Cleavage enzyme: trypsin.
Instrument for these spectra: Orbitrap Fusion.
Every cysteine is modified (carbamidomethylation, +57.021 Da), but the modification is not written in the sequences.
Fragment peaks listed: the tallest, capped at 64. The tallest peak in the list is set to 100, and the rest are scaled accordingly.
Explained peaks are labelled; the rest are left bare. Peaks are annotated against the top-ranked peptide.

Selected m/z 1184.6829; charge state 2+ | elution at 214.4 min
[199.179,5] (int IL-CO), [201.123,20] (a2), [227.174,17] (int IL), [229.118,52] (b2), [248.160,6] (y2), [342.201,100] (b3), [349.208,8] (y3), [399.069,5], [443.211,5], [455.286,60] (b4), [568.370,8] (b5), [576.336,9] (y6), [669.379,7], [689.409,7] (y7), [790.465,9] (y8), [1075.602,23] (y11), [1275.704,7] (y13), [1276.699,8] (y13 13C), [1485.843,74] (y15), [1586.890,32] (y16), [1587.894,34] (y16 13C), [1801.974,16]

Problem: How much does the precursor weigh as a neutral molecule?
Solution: The expression (m/z − 1.00728) × 2 evaluates to 2367.351 Da.

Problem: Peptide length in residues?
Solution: 23 residues long.

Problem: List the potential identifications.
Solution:
1. DILLLDVTPLSLGVETLGGITTK, 0.99

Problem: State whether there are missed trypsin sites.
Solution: The peptide contains none.

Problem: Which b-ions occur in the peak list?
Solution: b2, b3, b4 and b5.